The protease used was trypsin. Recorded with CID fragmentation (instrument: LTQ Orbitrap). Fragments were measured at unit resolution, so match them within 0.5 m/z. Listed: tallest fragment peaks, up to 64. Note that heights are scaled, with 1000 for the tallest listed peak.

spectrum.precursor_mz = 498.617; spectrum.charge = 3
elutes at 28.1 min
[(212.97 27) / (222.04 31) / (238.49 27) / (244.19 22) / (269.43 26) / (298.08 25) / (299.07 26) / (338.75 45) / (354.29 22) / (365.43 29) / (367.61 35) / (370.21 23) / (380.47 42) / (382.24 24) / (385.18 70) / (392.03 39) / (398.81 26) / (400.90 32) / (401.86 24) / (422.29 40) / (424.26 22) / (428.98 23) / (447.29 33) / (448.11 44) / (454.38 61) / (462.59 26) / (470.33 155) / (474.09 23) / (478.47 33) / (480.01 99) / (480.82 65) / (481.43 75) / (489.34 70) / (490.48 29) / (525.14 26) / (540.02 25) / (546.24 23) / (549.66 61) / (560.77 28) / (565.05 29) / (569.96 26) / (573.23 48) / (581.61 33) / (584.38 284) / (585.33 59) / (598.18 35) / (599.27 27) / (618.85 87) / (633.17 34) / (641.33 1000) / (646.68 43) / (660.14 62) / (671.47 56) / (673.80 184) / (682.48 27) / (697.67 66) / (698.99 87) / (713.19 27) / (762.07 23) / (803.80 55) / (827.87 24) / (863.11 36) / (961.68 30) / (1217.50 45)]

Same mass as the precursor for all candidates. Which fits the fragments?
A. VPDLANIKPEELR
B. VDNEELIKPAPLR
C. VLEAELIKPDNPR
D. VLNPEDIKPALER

Option D. In terms of matched b and y ions, the counts are 3 for A, 4 for B, 5 for C and 9 for D.

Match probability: 98%
Annotation: b4 (424.26), y4-H2O (470.33), y10²⁺ (584.38), y11²⁺ (641.33)